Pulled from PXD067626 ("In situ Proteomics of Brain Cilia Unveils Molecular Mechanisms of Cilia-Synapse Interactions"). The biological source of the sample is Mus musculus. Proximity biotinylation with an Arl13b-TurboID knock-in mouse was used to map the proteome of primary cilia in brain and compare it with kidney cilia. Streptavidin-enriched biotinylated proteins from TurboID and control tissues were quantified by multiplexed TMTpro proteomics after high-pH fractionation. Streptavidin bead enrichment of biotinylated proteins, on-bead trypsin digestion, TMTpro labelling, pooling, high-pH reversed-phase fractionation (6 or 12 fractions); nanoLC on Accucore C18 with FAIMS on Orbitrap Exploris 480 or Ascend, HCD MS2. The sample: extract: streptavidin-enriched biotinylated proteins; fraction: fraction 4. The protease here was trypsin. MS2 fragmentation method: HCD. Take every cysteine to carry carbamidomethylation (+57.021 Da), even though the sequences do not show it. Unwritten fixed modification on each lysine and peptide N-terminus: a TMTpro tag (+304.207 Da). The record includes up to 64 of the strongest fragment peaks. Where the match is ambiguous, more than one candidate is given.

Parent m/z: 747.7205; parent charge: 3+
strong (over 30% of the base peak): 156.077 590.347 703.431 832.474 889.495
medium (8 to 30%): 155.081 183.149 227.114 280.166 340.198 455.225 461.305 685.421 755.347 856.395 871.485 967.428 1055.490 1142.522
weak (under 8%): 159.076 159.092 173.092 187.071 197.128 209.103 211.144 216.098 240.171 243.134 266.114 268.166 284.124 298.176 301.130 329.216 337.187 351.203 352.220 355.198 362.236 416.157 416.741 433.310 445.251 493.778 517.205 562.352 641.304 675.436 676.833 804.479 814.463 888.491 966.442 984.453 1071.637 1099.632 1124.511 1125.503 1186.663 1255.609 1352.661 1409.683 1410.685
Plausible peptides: {"GVEIEGPLSAQTNWDIAH": "very high, 99%"}
Modifications: only the fixed ones
Elemental formula: C93[13C]7H154N24[15N]2O32
Error: -0.1 ppm
Bonds covered: 17 of 17
Protein: Proteasome subunit beta type-4 (Psmb4, P99026)
Species: Mus musculus
Peptide ends: one end was not made by the enzyme
Order taken from the database: none
Ion assignments: int. GP 155.081, y1 156.077, int. SA 159.076, imm. W 159.092, int. PL-CO 183.149, int. EG 187.071, y2-H2O 209.103, int. PL 211.144, int. TN 216.098, y2 227.114, int. EI 243.134, int. EGP-H2O 266.114, int. GPL 268.166, int. PLS-H2O 280.166, int. EGP 284.124, int. PLS 298.176, int. NW 301.130, y3 340.198, int. GPLS 355.198, b1 362.236, int. NWD 416.157, a2 433.310, y4 455.225, b2 461.305, int. TNWD 517.205, a3 562.352, b3 590.347, y5 641.304, a4 675.436, y12^2 676.833, b4-H2O 685.421, b4 703.431, y6 755.347, a5 804.479, b5-H2O 814.463, b5 832.474, y7 856.395, b6-H2O 871.485, b6 889.495, y8-H2O 966.442, y8-NH3 967.428, y8 984.453, y9 1055.490, a8 1071.637, b8 1099.632, y10-H2O 1124.511, y10-NH3 1125.503, y10 1142.522, b9 1186.663, y11 1255.609, y12 1352.661, y13 1409.683, y13 13C 1410.685